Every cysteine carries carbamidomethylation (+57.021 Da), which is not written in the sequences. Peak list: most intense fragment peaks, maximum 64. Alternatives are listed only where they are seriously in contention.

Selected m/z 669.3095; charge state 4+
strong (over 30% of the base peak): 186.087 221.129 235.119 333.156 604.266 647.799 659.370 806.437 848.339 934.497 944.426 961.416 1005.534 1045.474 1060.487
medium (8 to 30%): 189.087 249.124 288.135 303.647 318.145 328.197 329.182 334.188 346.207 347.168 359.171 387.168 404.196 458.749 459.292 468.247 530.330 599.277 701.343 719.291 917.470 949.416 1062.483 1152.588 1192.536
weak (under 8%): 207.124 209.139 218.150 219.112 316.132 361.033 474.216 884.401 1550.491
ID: STFTGADNIAMRDPHVIEDE(me)NGDR (prob. 0.35) or none of these (prob. 0.65)
Peaks accounted for: 189.087 is b2 | 318.145 is b3-H2O | 334.188 is int(PHV) | 347.168 is y3 | 599.277 is y10++ | 604.266 is y5 | 647.799 is y11++ | 719.291 is y6 | 848.339 is y7 | 884.401 is y15++ | 961.416 is y8 | 1060.487 is y9

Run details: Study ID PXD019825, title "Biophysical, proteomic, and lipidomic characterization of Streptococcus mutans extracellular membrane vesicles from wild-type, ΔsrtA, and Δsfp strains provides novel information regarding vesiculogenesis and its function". Sample origin: Streptococcus mutans serotype C. Experimental condition: material: cytoplasmic membrane; medium: Terleckyj defined medium; genotype: sfp deletion. Protease: trypsin. MS used: Q Exactive HF.